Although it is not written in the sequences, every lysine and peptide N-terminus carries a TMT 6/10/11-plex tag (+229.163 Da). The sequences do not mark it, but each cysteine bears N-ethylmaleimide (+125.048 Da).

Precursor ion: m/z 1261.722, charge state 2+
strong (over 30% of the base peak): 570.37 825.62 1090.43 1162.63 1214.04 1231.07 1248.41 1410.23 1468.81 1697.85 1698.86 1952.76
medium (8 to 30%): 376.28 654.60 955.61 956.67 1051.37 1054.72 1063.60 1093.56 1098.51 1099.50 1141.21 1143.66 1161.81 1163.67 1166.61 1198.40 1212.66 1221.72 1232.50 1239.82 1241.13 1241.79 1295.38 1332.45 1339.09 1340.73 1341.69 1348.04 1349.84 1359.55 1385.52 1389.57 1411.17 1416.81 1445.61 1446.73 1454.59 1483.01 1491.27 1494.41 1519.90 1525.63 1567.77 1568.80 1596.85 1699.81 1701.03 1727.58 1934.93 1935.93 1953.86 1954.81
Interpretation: PLLTGLMWAQQGATPGTPPK
Assignment confidence: secure, 99%
Next best: none in contention
Mods: only the fixed ones
Formula: C110[13C]8H190N26[15N]2O30S
Monoisotopic mass: 2521.4132 Da
Explained intensity: 35%
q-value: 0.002
Source protein: Mannosyl-oligosaccharide glucosidase (Mogs, Q80UM7)
Taxon: Mus musculus
Neutral mass: 2521.429 Da
Labelled peaks: y_1 (376.28), y_3 (570.37), y_6 (825.62), b_7 (955.61), b_7 iso1 (956.67), y_9 (1054.72), y_19 2+ (1098.51), b_9 (1212.66), b_10 (1340.73), b_11 (1468.81), y_13 (1567.77), y_13 iso1 (1568.80), b_13 (1596.85), b_14 (1697.85), y_14 (1698.86), y_14 iso1 (1699.81), b_17-H2O (1934.93), b_17-H2O iso1 (1935.93)

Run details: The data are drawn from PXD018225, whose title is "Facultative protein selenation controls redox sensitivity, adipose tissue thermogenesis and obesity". organism=Mus musculus. Cleavage enzyme: trypsin. MS/MS on LTQ Orbitrap Velos, fragmentation by CID. Fragment masses are of low resolution, good to about 0.5 m/z.